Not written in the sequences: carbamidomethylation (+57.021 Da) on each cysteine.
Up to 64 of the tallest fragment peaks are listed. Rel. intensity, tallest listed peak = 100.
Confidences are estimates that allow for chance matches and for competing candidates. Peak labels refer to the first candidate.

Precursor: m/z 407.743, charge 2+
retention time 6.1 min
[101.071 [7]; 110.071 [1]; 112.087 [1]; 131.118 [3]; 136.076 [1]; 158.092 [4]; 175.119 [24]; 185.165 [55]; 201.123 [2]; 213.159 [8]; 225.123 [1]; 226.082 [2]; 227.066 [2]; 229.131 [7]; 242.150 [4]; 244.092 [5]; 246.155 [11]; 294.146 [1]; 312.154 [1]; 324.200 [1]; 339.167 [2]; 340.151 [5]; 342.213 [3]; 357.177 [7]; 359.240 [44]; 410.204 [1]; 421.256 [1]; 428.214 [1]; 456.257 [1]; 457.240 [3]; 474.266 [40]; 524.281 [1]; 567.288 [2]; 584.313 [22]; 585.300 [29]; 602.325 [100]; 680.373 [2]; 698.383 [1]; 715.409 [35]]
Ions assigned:
- 101.071: imm Q
- 112.087: imm R-NH3
- 158.092: y1-NH3
- 175.119: y1
- 185.165: a2
- 213.159: b2
- 229.131: y2-NH3
- 242.150: int. LQ
- 244.092: int. QD
- 246.155: y2
- 342.213: y3-NH3
- 357.177: int. LQD
- 359.240: y3
- 428.214: int. QDLA
- 456.257: y4-H2O
- 457.240: y4-NH3
- 474.266: y4
- 584.313: y5-H2O
- 585.300: y5-NH3
- 602.325: y5
- 698.383: y6-NH3
- 715.409: y6
Top candidate: VLQDLAR
Est. probability: 0.99
PTMs: none
Calculated mass: 813.4709 Da
Matched intensity: 93%
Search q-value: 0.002

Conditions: The proteins underwent trypsin digestion. MS instrument: Orbitrap Fusion Lumos.